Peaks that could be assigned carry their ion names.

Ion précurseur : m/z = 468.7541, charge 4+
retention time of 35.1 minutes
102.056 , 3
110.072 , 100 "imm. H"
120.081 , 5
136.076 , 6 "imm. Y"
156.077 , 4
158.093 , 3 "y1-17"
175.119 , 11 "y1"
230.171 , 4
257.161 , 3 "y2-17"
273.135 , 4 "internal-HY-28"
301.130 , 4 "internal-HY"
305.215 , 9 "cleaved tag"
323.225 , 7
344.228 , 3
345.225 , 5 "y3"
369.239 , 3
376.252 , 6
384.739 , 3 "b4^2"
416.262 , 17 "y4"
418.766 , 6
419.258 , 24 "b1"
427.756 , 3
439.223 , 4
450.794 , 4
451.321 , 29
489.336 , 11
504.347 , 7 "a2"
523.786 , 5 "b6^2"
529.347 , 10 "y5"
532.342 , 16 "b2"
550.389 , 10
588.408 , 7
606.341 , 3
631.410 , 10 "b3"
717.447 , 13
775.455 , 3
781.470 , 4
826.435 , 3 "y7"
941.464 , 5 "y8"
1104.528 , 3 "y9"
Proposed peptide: (tmtpro)-NIVHYDC(cam)HLAAVR 99%
Calculated monoisotopic mass: 1870.9797 Da
Error: +4.1 ppm
From protein: E3 ubiquitin-protein ligase UBR4 (UBR4, Q5T4S7)
Residues: 4884-4896
Protein's organism: Homo sapiens
Neutral mass: 1870.987 Da

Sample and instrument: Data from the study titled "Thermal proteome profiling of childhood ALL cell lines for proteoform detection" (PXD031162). The sample under study is from Homo sapiens. The sample: material: cells; health: childhood B cell precursor acute lymphoblastic leukemia; extract: soluble protein after heat treatment; fraction: 55. Enzymatic digestion was performed using trypsin. Mass spectrometer Q Exactive HF, fragmentation HCD.